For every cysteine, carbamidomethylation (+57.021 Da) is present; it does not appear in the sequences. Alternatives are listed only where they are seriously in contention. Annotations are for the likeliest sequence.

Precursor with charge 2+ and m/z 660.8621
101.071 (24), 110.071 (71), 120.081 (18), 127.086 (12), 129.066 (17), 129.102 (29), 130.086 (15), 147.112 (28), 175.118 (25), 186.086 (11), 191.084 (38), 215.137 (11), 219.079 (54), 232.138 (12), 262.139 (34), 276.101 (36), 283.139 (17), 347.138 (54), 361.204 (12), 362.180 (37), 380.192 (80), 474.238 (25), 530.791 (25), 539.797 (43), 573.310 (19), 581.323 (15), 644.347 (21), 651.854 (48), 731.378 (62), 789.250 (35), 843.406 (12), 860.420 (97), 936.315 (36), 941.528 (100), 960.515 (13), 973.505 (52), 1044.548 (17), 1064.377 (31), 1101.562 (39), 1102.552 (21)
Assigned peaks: 147.112: y1 +K, 262.139: y2 +D, 361.204: y3 +V, 941.528: y9, 539.797: y10++ +H, 380.192: b3 +EIH, 960.515: b9, 129.102: y1-H2O, 130.086: y1-NH3, 530.791: y10-H2O++, 362.180: b3-H2O, 215.137: a2, 651.854: prec-H2O++, 110.071: immonium H
Best hit: EIHPGEVVVVDK
Confidence in the match: 0.90
Modifications: none | Mass error: +0.9 ppm | Matched intensity: 41% | Observed mass: 1319.710 Da | Residues whose order the peaks leave open: E1-I2, P4-V9

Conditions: organism=Marchantia polymorpha. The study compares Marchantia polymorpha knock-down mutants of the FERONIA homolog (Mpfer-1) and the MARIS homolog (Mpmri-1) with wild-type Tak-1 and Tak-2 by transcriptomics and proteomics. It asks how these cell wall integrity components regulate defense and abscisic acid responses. The protease here was trypsin. Setup: Q Exactive Plus, HCD.